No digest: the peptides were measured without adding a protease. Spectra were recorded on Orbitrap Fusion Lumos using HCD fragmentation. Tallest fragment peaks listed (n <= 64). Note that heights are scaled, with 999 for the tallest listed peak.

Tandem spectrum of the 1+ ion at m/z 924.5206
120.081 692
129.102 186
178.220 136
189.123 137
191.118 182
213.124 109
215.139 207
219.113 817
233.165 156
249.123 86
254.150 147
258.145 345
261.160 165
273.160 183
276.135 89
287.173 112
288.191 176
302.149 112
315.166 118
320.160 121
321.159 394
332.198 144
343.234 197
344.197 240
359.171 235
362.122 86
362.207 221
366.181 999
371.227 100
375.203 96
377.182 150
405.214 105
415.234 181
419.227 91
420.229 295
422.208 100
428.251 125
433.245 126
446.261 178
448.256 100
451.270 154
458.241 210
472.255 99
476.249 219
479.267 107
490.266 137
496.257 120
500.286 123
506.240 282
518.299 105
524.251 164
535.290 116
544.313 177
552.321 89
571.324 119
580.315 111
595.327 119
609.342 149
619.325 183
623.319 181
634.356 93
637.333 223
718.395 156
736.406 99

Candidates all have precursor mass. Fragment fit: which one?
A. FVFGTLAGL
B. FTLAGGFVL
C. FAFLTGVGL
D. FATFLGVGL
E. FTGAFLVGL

C, i.e. FAFLTGVGL. The counts of b and y ions that match are 2 for A, 4 for B, 9 for C, 7 for D and 7 for E.

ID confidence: 99%
What each peak is: {"b3+": 366.181, "b2+": 219.113, "imm(F)": 120.081, "int. TGV": 258.145, "int. FLT-H2O": 344.197, "b6+": 637.333, "int. FLT": 362.207, "b6-H2O+": 619.325, "a2+": 191.118, "y5+": 446.261, "y3+": 288.191, "b7-H2O+": 718.395, "a4+": 451.270, "a6+": 609.342, "int. AFL": 332.198, "y2+": 189.123, "int. AFLT": 433.245, "y5-H2O+": 428.251, "int. TGVG": 315.166, "b5+": 580.315, "b4+": 479.267, "int. LTGV": 371.227, "b7+": 736.406, "int. FLTG": 419.227, "a5+": 552.321}